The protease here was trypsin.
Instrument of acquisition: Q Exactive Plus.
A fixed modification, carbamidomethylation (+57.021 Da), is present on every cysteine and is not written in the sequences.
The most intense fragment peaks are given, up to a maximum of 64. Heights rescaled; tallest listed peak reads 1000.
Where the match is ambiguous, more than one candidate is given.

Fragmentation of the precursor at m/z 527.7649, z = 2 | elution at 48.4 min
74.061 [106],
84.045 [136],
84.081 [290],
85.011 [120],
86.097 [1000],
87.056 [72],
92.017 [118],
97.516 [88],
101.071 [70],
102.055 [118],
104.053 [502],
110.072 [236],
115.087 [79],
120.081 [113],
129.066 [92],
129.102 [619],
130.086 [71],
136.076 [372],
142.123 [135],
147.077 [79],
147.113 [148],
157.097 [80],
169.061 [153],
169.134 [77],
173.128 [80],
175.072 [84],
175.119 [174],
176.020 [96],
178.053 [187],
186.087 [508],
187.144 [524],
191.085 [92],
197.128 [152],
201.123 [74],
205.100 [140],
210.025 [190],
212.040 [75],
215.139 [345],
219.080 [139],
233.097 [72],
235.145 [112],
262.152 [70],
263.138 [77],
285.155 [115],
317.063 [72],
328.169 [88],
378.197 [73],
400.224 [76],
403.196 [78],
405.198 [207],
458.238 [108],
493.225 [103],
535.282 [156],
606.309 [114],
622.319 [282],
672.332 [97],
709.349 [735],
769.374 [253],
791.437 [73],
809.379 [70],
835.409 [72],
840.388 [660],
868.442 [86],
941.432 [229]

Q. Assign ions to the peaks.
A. 175.119 y1, 262.152 y2, 535.282 y5, 622.319 y6, 709.349 y7, 840.388 y8, 941.432 y9, 215.139 b2, 197.128 b2-H2O, 328.169 b3-H2O, 187.144 a2, 147.077 internal-SS-CO, 175.072 internal-SS, 191.085 internal-MS-CO, 205.100 internal-TM-CO, 219.080 internal-MS, 233.097 internal-TM, 74.061 imm T, 86.097 imm L/I, 104.053 imm M

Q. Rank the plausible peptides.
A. LTMSSSSVSR
Confidence: almost certain

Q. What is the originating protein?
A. Probable transcription factor At3g04930 (At3g04930, Q9CAV7), residues 288 to 297 (other genes whose proteins hold it: 3).

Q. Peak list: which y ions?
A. y1, y2, y5, y6, y7, y8 and y9.